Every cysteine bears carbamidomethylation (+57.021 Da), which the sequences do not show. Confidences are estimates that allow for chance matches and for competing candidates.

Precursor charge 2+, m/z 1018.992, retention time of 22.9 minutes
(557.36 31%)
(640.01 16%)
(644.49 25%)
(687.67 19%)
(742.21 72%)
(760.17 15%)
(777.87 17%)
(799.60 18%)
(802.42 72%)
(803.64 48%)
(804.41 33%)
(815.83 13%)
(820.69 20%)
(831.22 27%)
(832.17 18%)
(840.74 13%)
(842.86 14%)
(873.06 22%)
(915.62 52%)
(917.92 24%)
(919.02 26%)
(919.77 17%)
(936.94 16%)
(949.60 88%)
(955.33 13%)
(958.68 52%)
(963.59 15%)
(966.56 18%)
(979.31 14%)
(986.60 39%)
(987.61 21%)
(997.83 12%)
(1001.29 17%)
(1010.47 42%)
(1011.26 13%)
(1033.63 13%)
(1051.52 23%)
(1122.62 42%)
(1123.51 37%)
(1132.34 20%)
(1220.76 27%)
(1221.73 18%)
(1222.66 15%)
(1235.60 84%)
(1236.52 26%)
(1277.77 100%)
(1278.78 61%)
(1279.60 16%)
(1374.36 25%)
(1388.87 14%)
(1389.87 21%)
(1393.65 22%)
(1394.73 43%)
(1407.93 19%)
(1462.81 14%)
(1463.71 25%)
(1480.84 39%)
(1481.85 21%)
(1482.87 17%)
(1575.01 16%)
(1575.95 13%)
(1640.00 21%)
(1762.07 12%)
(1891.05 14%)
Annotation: y5 = 557.36, y6 +S = 644.49, y8 +SA = 802.42, y9 +I = 915.62, y10 +A = 986.60, y12 +PH = 1220.76, y13 +G = 1277.77, y18++ = 919.02, b10 = 1051.52, b11 +A = 1122.62, b12 +I = 1235.60, b14 +SA = 1393.65, b15 +S = 1480.84, b19 = 1891.05, b15-H2O = 1462.81, precursor-H2O++ = 1010.47, y10 isotope = 987.61, b11 isotope = 1123.51, y12 isotope = 1221.73, b12 isotope = 1236.52, y13 isotope = 1278.78, b15 isotope = 1481.85
Call: AETEAEEGPHAISASPLAEK
Confidence in the match: high
Molecular formula: C86H137N23O34; Cleavages seen: 9 of 19; Precursor neutral mass: 2035.969 Da; Residues the ladder does not order: A1-E2, T3-E7, P9-H10, S13-A14, P16-E19

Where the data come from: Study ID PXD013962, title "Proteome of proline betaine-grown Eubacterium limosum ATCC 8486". The sample analysed here came from Eubacterium limosum. The sample: strain: ATCC 8486; material: cells; medium: defined medium with 50 mM proline betaine; treatment: growth substrate proline betaine. Digest: trypsin. MS instrument: Orbitrap Fusion. Fragments were measured at unit resolution, so match them within 0.5 m/z.